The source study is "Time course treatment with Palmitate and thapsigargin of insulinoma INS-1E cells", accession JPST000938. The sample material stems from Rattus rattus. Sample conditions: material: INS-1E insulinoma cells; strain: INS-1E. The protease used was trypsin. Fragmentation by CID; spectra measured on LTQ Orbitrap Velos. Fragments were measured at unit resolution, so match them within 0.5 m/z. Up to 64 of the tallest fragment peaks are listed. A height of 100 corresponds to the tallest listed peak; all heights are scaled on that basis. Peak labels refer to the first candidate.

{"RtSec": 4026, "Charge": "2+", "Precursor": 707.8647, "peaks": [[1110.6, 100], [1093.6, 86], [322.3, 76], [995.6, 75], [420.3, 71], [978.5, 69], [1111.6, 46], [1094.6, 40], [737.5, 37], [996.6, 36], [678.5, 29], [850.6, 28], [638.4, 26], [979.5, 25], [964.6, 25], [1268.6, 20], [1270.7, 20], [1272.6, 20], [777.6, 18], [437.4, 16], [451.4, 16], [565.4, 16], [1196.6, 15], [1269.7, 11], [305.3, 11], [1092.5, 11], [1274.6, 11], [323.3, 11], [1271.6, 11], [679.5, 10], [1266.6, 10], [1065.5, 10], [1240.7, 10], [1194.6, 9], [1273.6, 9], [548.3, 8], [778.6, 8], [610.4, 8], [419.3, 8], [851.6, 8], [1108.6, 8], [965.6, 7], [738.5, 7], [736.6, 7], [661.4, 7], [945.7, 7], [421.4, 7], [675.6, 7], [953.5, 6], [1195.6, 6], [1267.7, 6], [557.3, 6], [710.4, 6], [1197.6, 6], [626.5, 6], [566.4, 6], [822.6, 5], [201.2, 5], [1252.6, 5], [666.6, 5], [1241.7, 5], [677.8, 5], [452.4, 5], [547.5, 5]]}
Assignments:
* 322.3 = y2
* 451.4 = y3
* 565.4 = y4
* 678.5 = y5
* 777.6 = y6
* 995.6 = y7
* 420.3 = b1
* 638.4 = b2
* 737.5 = b3
* 850.6 = b4
* 964.6 = b5
* 1093.6 = b6
* 1240.7 = b7
* 305.3 = y2-NH3
* 548.3 = y4-NH3
* 661.4 = y5-NH3
* 978.5 = y7-NH3
* 610.4 = a2
* 822.6 = a4
* 421.4 = b1 iso1
* 452.4 = y3 iso1
* 566.4 = y4 iso1
* 679.5 = y5 iso1
* 738.5 = b3 iso1
* 778.6 = y6 iso1
* 851.6 = b4 iso1
* 965.6 = b5 iso1
* 979.5 = y7-NH3 iso1
* 996.6 = y7 iso1
* 1094.6 = b6 iso1
* 1241.7 = b7 iso1
Best match: [iTRAQ8plex]-DW[Dioxidation]VLNEFR
Certainty: 0.90
Lower-ranked matches: none
Chemical formula: C57[13C]7H95N16[15N]O19
Intensity explained: 64%
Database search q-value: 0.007
Order not fixed by the main ion series: none